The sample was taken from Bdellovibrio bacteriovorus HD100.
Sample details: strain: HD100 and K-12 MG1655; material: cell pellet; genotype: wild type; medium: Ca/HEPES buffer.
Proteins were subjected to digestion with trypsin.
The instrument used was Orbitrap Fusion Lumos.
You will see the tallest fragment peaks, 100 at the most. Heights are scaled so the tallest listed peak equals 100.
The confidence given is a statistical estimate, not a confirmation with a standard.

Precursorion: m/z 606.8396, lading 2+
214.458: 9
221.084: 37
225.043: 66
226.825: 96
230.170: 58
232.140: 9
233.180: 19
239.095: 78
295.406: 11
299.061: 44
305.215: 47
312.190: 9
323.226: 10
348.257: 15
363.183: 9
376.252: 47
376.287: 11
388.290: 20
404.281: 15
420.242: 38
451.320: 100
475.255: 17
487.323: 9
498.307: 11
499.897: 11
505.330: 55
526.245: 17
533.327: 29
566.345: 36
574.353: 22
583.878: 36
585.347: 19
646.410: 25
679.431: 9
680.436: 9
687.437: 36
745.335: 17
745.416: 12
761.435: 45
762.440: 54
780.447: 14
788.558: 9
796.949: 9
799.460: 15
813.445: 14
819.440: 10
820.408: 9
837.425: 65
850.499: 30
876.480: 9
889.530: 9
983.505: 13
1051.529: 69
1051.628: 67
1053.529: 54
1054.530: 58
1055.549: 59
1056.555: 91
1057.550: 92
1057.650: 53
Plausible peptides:
* (tmtpro)-APTIYMGR (prob. 90%)
Calculated monoisotopic mass: 1211.6657 Da
Error: -0.9 ppm
Bond coverage: 5 of 7
Taxon: Bdellovibrio bacteriovorus
Interpreted peaks: y2 = 232.140 | cleaved tag = 305.215 | a1 = 348.257 | y3 = 363.183 | b1 = 376.252 | y4 = 526.245 | b3 = 574.353 | b4 = 687.437 | y7-NH3 = 820.408 | y7 = 837.425 | b5 = 850.499